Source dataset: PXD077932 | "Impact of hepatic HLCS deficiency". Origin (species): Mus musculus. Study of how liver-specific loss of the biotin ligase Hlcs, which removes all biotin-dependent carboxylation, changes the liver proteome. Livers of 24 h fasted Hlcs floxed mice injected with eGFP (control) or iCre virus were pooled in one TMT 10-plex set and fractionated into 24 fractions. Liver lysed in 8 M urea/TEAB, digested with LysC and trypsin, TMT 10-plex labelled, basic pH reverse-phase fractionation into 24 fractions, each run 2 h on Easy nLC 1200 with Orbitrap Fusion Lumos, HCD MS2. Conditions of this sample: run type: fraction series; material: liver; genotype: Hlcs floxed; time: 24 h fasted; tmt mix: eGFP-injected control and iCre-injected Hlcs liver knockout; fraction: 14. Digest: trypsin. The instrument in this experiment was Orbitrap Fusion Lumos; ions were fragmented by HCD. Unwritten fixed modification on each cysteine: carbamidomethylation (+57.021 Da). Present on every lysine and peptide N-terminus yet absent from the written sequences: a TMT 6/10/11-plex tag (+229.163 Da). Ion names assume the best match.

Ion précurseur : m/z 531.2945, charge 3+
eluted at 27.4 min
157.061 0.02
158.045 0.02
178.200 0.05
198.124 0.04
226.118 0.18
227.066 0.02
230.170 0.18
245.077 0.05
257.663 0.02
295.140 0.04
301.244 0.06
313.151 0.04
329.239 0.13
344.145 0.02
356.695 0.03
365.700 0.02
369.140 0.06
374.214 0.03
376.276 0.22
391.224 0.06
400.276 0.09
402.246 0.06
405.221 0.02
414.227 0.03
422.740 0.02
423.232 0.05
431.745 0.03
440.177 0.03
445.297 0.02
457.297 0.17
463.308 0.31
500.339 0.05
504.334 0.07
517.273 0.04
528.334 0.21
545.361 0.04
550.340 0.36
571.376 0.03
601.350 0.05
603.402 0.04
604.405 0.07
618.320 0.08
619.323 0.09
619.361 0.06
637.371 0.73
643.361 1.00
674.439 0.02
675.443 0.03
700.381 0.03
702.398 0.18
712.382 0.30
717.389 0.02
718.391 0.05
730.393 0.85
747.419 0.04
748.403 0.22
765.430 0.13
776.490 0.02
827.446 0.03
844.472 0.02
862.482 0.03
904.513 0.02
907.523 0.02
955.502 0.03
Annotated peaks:
  376.276 y1 +K
  463.308 y2 +S
  550.340 y3 +S
  637.371 y4 +S
  765.430 y5 +Q
  862.482 y6 +P
  431.745 y6^2
  329.239 b1 +V
  400.276 b2 +A
  457.297 b3 +G
  528.334 b4 +A
  643.361 b5 +D
  730.393 b6 +S
  827.446 b7 +P
  955.502 b8 +Q
  445.297 y2-18
  619.361 y4-18
  747.419 y5-18
  748.403 y5-17
  374.214 y5-18^2
  844.472 y6-18
  422.740 y6-18^2
  423.232 y6-17^2
  712.382 b6-18
  301.244 a1
  500.339 a4
  702.398 a6
  198.124 internal-PQ-28
  226.118 internal-PQ
  295.140 internal-SPQ-18
  313.151 internal-SPQ
  230.170 whole tag
Putative IDs:
- VAGADSPQSSSK	near certain, 99%
Modified residues: only the fixed ones; Molecular formula: C61[13C]8H116N16[15N]2O24; Protein's organism: Mus musculus; Specificity: one end was not made by the enzyme; Order not fixed by the main ion series: none